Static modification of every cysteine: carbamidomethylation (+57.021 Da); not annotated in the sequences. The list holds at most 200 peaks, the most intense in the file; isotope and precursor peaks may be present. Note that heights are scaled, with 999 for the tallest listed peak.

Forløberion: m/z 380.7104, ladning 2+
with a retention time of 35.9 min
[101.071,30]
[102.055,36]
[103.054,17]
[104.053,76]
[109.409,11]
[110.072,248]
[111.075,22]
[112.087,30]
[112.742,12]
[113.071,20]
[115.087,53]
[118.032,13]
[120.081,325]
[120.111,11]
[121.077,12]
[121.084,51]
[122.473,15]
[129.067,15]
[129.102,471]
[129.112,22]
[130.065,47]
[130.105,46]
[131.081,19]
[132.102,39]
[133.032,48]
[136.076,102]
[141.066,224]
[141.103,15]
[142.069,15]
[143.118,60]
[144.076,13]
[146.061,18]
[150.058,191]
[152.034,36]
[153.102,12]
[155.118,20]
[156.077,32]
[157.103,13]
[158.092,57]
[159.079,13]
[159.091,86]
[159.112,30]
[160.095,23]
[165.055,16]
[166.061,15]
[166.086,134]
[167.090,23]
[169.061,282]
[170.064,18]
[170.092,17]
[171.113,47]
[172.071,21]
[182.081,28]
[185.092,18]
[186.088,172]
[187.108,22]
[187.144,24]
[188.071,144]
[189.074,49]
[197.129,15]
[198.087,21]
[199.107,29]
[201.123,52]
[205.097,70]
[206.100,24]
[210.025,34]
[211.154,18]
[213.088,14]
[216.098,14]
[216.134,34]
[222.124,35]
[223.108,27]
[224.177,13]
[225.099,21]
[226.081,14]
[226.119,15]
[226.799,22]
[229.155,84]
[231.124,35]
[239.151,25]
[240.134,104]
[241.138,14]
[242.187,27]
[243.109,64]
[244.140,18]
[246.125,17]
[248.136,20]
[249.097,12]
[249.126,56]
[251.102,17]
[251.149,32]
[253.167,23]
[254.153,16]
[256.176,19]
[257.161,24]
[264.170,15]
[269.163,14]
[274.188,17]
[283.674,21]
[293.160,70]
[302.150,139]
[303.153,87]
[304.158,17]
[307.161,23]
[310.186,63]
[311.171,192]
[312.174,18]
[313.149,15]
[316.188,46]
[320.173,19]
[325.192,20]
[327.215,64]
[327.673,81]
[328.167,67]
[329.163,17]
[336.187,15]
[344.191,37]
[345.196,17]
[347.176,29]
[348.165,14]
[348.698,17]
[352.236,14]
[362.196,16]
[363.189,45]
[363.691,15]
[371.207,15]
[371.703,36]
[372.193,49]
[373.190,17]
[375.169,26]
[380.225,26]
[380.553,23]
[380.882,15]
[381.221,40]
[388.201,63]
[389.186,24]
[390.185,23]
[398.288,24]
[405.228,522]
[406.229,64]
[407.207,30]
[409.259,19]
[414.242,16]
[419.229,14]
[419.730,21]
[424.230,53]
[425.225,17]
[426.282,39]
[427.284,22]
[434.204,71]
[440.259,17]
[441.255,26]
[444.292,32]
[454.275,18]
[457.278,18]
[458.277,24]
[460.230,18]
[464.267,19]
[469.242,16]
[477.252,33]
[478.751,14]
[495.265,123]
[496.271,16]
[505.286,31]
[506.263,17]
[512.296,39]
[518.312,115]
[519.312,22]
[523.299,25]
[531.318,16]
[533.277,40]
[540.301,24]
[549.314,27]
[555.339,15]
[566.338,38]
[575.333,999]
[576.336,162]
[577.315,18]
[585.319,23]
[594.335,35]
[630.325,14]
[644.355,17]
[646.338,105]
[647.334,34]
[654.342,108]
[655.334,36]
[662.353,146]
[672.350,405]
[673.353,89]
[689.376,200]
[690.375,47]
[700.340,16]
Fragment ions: 150.058 = y1; 249.126 = y2; 405.228 = y3; 518.312 = y4; 575.333 = y5; 689.376 = y6; 186.088 = b2; 243.109 = b3; 512.296 = b5; 388.201 = y3-NH3; 251.149 = y4-NH3²⁺; 672.350 = y6-NH3; 169.061 = b2-NH3; 225.099 = b3-H2O; 226.081 = b3-NH3; 495.265 = b5-NH3; 248.136 = b5-NH3²⁺; 594.335 = b6-NH3; 158.092 = a2; 371.703 = precursor-H2O²⁺; 372.193 = precursor-NH3²⁺; 143.118 = int. GI-CO; 144.076 = int. NG-CO; 171.113 = int. GI; 172.071 = int. NG; 256.176 = int. RV; 327.215 = int. GIR; 426.282 = int. GIRV; 441.255 = int. NGIR; 104.053 = immonium M; 112.087 = immonium R-NH3; 129.112 = immonium R; 170.064 = b2-NH3+i; 406.229 = y3+i; 427.284 = int. GIRV+i; 496.271 = b5-NH3+i; 519.312 = y4+i; 576.336 = y5+i; 673.353 = y6-NH3+i; 690.375 = y6+i
First choice: ANGIRVM (99%)
Mods: none
Calculated monoisotopic mass: 759.4061 Da
Error: +0.1 ppm
Backbone bonds with an ion: 6 of 6
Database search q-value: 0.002
Organism: Homo sapiens
Precursor neutral mass: 759.406 Da
Cleavage: one end was not made by the enzyme

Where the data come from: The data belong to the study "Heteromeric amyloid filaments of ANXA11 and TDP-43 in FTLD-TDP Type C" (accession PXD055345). Organism(s): Homo sapiens. Sample conditions: material: prefrontal cortex, sarkosyl-insoluble filament extract; clinical group: FTLD-TDP type C; extract: sarkosyl-insoluble, chymotrypsin digest; fraction: 3. The sample was digested using chymotrypsin. MS/MS on Q Exactive Plus, fragmentation by HCD.